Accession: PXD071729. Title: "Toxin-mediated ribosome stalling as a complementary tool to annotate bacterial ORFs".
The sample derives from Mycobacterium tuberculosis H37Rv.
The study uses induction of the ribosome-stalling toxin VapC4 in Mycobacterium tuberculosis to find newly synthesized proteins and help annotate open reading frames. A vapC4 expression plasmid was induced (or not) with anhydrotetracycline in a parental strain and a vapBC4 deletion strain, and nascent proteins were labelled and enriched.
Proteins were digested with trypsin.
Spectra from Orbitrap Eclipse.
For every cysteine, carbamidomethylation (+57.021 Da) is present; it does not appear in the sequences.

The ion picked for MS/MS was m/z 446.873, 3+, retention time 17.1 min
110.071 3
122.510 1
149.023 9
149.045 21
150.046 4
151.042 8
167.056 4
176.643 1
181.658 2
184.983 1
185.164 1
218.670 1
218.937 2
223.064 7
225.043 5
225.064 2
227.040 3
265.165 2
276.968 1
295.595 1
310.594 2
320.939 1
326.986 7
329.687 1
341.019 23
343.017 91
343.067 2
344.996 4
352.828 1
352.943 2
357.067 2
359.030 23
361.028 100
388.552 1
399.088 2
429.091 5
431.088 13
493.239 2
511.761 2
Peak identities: 265.165 = y4²⁺; 329.687 = y5²⁺; 493.239 = y8²⁺; 110.071 = immonium H
Shortlist:
  HSEPDDEPTRR, 90%
Matched intensity: 2% | Bonds covered: 3 of 10 | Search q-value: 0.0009 | Protein match: Abasic site processing protein (Rv3226c, O05872) | Position in protein: 49-59